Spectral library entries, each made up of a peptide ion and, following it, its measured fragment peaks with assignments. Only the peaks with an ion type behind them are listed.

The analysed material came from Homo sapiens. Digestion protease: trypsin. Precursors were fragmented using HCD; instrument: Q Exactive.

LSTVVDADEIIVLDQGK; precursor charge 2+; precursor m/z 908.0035
  129.104:30 y(1)-18
  147.115:20 y(1)
  173.131:37 a(2)
  201.126:47 b(2)
  284.164:96 b(3)-18
  302.176:22 b(3)
  332.198:30 y(3)
  383.234:57 b(4)-18
  447.227:58 y(4)
  560.312:64 y(5)
  615.339:21 b(6)
  659.379:54 y(6)
  772.470:52 y(7)
  885.554:25 y(8)
  1014.596:28 y(9)
  1129.632:41 y(10)
  1200.673:38 y(11)
  1315.698:100 y(12)
Estimated probability: 99%

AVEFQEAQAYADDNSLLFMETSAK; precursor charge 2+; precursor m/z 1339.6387
  258.111:15 int(QE)
  276.137:26 int(FQ)
  300.160:43 b(3)
  305.184:19 y(3)
  329.148:20 int(QEA)
  387.169:21 int(EFQ-18)
  405.182:33 int(EFQ)
  447.229:14 b(4)
  476.217:22 int(FQEA)
  517.262:8 y(5)-18
  535.275:36 y(5)
  575.290:15 b(5)
  666.322:57 y(6)
  704.333:34 b(6)
  775.370:32 b(7)
  813.395:77 y(7)
  903.444:19 b(8)
  926.471:49 y(8)
  957.453:8 b(9)-17
  974.469:32 b(9)
  1039.534:19 y(9)
  1126.575:15 y(10)
  1137.524:12 b(10)
  1355.672:30 y(12)
  1470.672:54 y(13)
  1523.699:8 y(14)-18
  1541.700:100 y(14)
  1686.766:8 y(15)-18
  1687.732:9 y(15)-17
  1704.753:98 y(15)
  1775.784:80 y(16)
  1886.895:25 y(17)-17
  1903.925:23 y(17)
Estimated probability: 99%

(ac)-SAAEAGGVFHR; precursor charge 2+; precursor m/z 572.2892
  84.045:54 Imm-E-18
  102.056:48 a(1)
  110.073:33 Imm-H
  120.082:71 Imm-F
  175.120:42 y(1)
  183.079:68 b(2)-18
  201.090:100 b(2)
  272.126:90 b(3)
  401.169:29 b(4)
  672.367:75 y(6)
  743.402:97 y(7)
  872.449:61 y(8)
  943.478:18 y(9)
Estimated probability: 99%